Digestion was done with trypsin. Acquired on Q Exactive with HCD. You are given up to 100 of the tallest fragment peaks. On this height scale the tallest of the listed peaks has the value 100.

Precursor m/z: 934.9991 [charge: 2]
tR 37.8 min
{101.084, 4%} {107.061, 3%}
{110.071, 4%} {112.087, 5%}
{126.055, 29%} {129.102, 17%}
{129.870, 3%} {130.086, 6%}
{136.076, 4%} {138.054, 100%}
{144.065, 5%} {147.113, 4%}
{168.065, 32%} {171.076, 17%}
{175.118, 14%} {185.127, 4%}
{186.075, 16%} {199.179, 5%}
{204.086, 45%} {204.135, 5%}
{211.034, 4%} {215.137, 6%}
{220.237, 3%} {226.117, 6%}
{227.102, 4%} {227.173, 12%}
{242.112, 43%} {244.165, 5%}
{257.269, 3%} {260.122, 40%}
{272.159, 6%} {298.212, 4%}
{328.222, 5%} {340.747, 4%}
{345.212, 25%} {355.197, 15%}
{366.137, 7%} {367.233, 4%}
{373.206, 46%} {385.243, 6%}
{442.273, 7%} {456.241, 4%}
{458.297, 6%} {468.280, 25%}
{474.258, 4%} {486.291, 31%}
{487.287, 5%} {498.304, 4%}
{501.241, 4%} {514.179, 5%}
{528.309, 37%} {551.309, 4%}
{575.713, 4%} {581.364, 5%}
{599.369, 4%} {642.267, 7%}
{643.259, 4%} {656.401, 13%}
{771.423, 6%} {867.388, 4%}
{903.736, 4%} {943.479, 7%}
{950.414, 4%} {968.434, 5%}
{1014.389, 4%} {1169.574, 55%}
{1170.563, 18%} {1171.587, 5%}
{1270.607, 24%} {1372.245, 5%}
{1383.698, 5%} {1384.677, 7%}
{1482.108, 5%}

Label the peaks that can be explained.
mz,ion
147.113,y1
204.135,y2
528.309,y6
656.401,y7
771.423,y8
943.479,y10
1169.574,y12
1270.607,y13
1383.698,y14
260.122,b3
373.206,b4
486.291,b5
599.369,b6
129.102,y1-H2O
130.086,y1-NH3
171.076,b2-H2O
242.112,b3-H2O
355.197,b4-H2O
468.280,b5-H2O
581.364,b6-H2O
345.212,a4
458.297,a5
185.127,internal-AI
199.179,internal-IL-CO
215.137,internal-IT
226.117,internal-PGA
227.102,internal-PE
227.173,internal-IL
272.159,internal-SAI
298.212,internal-AIL
328.222,internal-LIT
385.243,internal-SAIL
642.267,internal-PEGDDK

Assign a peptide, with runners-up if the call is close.
TSAILITPEGDDKPGAVGK, probability 99%

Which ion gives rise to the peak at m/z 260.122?
m/z 260.122 is b3: the first 3 residues (TSA), charge 1+.

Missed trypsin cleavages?
No site was missed.

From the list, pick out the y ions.
y1, y2, y6, y7, y8, y10, y12, y13 and y14.

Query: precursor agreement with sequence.
Theoretical m/z = 935.0018, thus error = -2.9 ppm.